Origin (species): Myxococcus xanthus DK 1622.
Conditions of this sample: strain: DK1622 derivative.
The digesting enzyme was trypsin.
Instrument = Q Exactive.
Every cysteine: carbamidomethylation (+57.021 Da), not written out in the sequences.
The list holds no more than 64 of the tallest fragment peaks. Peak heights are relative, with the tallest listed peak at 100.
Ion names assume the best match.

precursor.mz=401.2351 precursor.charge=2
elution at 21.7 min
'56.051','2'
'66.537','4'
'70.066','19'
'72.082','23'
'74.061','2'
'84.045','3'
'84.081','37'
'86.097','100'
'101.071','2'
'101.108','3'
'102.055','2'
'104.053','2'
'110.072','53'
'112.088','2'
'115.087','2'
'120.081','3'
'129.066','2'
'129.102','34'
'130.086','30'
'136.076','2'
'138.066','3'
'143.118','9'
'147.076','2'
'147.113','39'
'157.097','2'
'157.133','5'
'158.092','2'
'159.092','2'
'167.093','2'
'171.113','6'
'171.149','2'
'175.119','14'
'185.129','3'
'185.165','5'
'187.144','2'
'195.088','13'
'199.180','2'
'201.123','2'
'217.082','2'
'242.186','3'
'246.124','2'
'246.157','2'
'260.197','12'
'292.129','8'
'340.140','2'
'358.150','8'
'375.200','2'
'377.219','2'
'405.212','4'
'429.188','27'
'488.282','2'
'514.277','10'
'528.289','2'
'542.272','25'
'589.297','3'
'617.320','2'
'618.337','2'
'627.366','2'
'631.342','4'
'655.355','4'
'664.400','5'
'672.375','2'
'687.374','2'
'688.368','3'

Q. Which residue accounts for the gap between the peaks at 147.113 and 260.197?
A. Gap 113.084: leucine or isoleucine (L/I), residue mass 113.084.

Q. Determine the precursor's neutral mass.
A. 800.456 Da = 2 × (m/z − 1.00728).

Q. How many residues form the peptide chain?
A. A total of 7 residues.

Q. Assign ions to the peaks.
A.
84.081	K-NH3 immonium
86.097	L/I immonium
101.108	K immonium
110.072	H immonium
129.102	y1-H2O
130.086	y1-NH3
136.076	Y immonium
147.113	y1
157.133	AI-CO internal
167.093	a2
185.129	AI internal
195.088	b2
242.186	y2-H2O
260.197	y2
292.129	GYA internal
340.140	b3-H2O
358.150	b3
405.212	GYAI internal
429.188	b4
514.277	a5
542.272	b5
655.355	b6
664.400	y6

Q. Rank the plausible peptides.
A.
#1 HGYAILK: confident

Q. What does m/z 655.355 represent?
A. You are looking at b6 at m/z 655.355, which corresponds to the first 6 residues (HGYAIL), charge 1+.

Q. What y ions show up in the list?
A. y1, y2 and y6.

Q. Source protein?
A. Aminomethyltransferase (gcvT, Q1D7X4), residues 297 to 303.

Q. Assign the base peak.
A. The peak at m/z 86.097 is the ion L/I immonium, which here means the immonium ion of leucine or isoleucine.